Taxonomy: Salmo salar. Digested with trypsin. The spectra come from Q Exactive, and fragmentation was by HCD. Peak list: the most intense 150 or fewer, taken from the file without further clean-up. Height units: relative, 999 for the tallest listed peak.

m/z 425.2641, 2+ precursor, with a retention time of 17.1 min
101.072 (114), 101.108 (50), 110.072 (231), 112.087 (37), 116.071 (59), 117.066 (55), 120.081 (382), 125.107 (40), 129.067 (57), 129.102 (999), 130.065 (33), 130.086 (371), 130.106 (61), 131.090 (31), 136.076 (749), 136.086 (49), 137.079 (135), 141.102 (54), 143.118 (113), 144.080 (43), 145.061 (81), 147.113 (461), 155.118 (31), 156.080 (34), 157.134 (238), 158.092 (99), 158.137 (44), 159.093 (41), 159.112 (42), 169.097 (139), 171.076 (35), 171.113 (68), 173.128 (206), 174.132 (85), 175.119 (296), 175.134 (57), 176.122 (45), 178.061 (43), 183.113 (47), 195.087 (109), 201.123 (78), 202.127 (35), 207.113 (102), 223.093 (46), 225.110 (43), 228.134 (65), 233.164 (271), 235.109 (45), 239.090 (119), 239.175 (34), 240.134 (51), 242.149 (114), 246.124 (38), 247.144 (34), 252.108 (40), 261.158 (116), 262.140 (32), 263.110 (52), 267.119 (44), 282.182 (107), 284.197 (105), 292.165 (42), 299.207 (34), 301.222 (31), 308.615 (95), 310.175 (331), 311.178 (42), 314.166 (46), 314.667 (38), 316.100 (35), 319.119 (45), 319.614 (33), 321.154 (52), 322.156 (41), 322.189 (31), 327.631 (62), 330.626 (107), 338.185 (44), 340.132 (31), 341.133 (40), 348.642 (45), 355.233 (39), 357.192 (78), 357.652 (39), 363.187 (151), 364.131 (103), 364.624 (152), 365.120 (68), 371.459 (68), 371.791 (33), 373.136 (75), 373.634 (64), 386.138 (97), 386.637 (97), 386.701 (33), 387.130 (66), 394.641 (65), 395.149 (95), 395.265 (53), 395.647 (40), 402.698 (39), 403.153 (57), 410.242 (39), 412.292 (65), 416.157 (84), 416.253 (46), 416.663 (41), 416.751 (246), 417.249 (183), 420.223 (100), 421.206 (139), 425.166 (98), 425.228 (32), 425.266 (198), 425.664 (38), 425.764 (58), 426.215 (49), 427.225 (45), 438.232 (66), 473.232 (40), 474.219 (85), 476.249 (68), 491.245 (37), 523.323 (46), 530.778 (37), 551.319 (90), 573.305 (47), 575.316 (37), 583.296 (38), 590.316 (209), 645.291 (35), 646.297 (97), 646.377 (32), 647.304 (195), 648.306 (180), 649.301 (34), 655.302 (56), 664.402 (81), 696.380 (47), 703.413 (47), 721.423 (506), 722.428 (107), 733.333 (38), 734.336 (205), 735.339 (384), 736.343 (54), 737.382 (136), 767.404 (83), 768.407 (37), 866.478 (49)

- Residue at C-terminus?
  It is lysine (K).

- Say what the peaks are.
  - y1 +K, 147.113
- y2 +Y, 310.175
- y3 +Q, 438.232
- y4 +L, 551.319
- y5 +L, 664.402
- y6 +G, 721.423
- b3 +KGL, 299.207
- b4 +L, 412.292
- b6 +QY, 703.413
- y1-H2O, 129.102
- y1-NH3, 130.086
- y2-H2O, 292.165
- y3-H2O, 420.223
- y3-NH3, 421.206
- b2-NH3, 169.097
- b3-NH3, 282.182
- b4-NH3, 395.265
- b5-NH3, 523.323
- a1, 101.108
- prec-H2O^2, 416.253
- prec-NH3^2, 416.751
- prec^2, 425.266
- internal GLL, 284.197
- internal LLQ, 355.233
- immonium Q, 101.072
- immonium Y, 136.076
- y1-H2O M+1, 130.106
- y1-NH3 M+1, 131.090
- immonium Y M+1, 137.079
- y2 M+1, 311.178
- prec-NH3^2 M+1, 417.249
- prec^2 M+1, 425.764
- y6 M+1, 722.428

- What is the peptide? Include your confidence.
  KGLLQYK
Est. probability: 0.99
Alternative assignments: -

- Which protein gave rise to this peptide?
  Complement C3 (LOC106595495, A0A1S3QRL5), residues 1614 to 1620; number of other genes with the same peptide: 2.